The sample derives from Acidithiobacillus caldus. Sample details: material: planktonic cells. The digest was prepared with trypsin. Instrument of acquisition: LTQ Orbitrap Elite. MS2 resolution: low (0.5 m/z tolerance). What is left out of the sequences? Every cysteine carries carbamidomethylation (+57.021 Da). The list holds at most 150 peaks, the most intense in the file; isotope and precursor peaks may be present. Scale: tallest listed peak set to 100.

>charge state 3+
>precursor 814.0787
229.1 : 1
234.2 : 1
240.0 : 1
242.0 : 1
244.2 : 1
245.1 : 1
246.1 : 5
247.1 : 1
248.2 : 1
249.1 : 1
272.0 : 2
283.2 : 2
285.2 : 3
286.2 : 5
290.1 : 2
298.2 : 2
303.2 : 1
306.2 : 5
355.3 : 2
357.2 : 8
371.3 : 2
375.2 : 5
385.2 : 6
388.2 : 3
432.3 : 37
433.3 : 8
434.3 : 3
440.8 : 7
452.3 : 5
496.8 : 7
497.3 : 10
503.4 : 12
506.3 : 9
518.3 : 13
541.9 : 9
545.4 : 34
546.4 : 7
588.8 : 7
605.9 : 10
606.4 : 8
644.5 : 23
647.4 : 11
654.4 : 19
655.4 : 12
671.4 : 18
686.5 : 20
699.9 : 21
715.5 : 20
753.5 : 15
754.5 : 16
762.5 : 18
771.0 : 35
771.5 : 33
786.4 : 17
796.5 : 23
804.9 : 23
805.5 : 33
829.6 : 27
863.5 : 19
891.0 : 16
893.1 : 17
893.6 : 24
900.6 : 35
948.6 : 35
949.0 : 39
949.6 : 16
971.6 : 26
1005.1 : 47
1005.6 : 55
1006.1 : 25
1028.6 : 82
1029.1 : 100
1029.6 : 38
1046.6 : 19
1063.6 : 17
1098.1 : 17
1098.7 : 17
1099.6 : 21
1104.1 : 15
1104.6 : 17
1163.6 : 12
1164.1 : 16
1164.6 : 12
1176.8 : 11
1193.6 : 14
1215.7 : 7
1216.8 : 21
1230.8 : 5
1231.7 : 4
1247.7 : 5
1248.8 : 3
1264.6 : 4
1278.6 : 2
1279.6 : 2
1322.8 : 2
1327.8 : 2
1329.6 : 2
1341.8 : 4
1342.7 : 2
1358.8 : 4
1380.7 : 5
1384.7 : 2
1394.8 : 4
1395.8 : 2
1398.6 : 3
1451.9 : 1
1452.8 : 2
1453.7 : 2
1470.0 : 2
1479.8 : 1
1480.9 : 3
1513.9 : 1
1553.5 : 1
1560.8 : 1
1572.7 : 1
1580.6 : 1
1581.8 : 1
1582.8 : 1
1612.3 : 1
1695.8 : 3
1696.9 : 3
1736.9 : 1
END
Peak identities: 246.1: y2 | 285.2: b2 | 357.2: y3-H2O | 375.2: y3 | 432.3: y4 | 433.3: y4 13C | 440.8: b8^2 | 497.3: b4 | 506.3: b9^2 | 545.4: y5 | 546.4: y5 13C | 605.9: b11^2 | 644.5: y6 | 715.5: y7 | 771.0: b14^2 | 829.6: y8 | 863.5: b16^2 or b8-NH3 | 900.6: y9 | 948.6: b18^2 | 971.6: y10 | 1005.1: b19^2 | 1098.1: b21^2 | 1099.6: y11 | 1193.6: b11-NH3 | 1230.8: y12 | 1231.7: y12 13C | 1358.8: y13
Likeliest peptide: QRPDIQAAMAQMQAANAVIGEAR, 99%
Modifications: none
Molecular formula: C100H170N34O33S2
Matched intensity: 32%
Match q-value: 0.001
Measured neutral mass: 2439.214 Da